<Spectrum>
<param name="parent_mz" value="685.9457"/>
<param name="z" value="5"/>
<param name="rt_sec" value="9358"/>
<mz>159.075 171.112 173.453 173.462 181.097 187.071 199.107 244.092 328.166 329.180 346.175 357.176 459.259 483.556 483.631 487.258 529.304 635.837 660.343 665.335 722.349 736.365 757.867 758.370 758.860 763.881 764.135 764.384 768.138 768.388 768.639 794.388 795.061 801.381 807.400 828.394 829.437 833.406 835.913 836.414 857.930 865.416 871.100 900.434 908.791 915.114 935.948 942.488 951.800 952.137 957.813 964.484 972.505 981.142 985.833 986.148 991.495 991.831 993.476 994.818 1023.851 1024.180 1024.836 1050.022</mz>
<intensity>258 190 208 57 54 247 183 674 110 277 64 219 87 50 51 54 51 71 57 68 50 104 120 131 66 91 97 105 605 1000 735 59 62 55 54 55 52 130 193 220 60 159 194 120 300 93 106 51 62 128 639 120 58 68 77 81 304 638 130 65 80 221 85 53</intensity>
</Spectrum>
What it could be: unassigned

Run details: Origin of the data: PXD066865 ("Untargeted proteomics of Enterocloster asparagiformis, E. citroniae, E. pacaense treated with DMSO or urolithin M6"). Anaerobic cultures treated 4 h with 50 µM urolithin M6 or DMSO; cells pelleted, PBS-washed, sonicated in Tris/NaCl lysis buffer with protease inhibitors; soluble proteins analysed by untargeted LC-MS/MS on an Orbitrap Fusion. Experimental condition: material: cell lysate; treatment: vehicle (DMSO); time: 4 h. Protease: trypsin. MS used: Orbitrap Fusion.